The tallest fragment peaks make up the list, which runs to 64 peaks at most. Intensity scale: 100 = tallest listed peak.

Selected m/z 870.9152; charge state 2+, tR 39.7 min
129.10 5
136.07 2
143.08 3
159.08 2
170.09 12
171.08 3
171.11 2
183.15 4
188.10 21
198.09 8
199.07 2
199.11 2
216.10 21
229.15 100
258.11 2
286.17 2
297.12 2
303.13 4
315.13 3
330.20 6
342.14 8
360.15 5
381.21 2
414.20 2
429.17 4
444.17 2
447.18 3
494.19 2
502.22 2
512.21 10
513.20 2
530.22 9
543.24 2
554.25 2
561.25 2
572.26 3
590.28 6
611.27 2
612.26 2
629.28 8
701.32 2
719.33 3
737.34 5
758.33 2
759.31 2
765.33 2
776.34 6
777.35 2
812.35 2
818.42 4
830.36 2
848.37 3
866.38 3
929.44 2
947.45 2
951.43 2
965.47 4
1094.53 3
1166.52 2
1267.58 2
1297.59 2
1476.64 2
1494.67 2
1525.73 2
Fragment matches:
- 229.15: y2
- 330.20: y3
- 818.42: y8
- 1094.53: y10
- 1525.73: y15
- 216.10: b2
- 303.13: b3
- 360.15: b4
- 447.18: b5
- 776.34: b8
- 1166.52: b11
- 198.09: b2-H2O
- 342.14: b4-H2O
- 429.17: b5-H2O
- 530.22: b6-H2O
- 629.28: b7-H2O
- 758.33: b8-H2O
- 1494.67: b15-H2O
- 188.10: a2
- 159.08: AS internal
- 171.11: TP-CO internal
- 199.11: TP internal
Likeliest peptide: [+57.0215]-SASGSTVEFKDTGSTPI [favoured]
Measured neutral mass: 1739.816 Da

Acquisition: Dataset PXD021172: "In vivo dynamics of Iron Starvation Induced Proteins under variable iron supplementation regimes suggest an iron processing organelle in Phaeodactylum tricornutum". The sample under study is from Phaeodactylum tricornutum. Recorded for this sample: material: cells. Proteolytic enzyme: trypsin. Mass spectrometer used: Q Exactive Plus.